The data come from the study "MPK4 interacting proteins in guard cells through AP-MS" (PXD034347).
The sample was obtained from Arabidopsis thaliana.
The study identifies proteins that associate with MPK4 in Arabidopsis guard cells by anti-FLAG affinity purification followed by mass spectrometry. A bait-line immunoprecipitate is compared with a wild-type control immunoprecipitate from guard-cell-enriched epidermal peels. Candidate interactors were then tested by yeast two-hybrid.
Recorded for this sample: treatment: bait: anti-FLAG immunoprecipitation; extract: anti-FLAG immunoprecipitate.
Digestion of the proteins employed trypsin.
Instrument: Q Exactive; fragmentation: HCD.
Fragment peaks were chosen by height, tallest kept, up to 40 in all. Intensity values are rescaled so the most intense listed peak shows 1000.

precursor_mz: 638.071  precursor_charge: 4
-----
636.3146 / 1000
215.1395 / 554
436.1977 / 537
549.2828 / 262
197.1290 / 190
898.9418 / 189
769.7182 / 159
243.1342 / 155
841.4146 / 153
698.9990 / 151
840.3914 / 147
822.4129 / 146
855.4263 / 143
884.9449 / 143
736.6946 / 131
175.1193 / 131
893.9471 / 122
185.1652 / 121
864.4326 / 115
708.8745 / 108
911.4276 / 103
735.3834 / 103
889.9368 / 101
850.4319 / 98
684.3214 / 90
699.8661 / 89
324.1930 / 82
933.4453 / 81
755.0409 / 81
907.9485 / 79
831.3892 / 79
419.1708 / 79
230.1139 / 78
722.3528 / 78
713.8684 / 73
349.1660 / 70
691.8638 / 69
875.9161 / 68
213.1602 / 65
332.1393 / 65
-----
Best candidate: DIVM[Oxidation]TQTAPSALVTPGESVSISC[Propionamide]R, 30%; DIVMTQTAPSALVTP[Oxidation]GESVSISC[Propionamide]R, 10%; anything else, 60%
These differ only in where the modification sits.
Precursor neutral mass: 2548.255 Da
Annotation, assuming the first:
- 175.1193: y1
- 185.1652: int. IV-CO
- 213.1602: int. IV
- 230.1139: int. TQ
- 332.1393: y2-NH3
- 349.1660: y2
- 419.1708: y3-NH3
- 436.1977: y3
- 549.2828: y4
- 636.3146: y5
- 735.3834: y6
- 822.4129: y7
- 850.4319: precursor+++
- 864.4326: y17-NH3++
- 933.4453: y8-H2O